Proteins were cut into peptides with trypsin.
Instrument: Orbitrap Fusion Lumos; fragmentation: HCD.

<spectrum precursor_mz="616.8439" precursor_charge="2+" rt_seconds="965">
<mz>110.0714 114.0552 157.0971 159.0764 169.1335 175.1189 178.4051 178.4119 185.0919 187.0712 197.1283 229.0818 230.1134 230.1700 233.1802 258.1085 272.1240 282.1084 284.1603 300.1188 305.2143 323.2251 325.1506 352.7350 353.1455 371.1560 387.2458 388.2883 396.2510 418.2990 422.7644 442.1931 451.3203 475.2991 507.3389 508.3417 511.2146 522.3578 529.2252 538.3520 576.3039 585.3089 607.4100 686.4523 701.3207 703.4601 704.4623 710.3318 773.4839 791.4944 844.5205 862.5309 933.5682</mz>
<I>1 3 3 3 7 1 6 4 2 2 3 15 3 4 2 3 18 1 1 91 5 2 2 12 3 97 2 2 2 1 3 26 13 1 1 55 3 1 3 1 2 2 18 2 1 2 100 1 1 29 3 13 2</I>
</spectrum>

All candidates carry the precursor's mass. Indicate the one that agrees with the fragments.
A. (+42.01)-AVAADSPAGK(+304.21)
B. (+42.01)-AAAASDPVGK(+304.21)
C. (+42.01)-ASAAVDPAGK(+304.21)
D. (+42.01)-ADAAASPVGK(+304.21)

D. b and y ions matched: 4 for A, 7 for B, 4 for C and 14 for D.

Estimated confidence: confident, 99%
Peak identities: {"451.3203": "y1", "508.3417": "y2", "607.4100": "y3", "704.4623": "y4", "791.4944": "y5", "396.2510": "y5++", "862.5309": "y6", "933.5682": "y7", "114.0552": "b1", "229.0818": "b2", "300.1188": "b3", "371.1560": "b4", "442.1931": "b5", "529.2252": "b6", "686.4523": "y4-H2O", "773.4839": "y5-H2O", "387.2458": "y5-H2O++", "844.5205": "y6-H2O", "422.7644": "y6-H2O++", "282.1084": "b3-H2O", "353.1455": "b4-H2O", "511.2146": "b6-H2O", "272.1240": "a3", "157.0971": "internal VG", "159.0764": "internal AS", "169.1335": "internal PV-CO", "185.0919": "internal SP", "187.0712": "internal DA", "197.1283": "internal PV", "230.1134": "internal AAS", "258.1085": "internal DAA", "284.1603": "internal SPV", "305.2143": "whole tag"}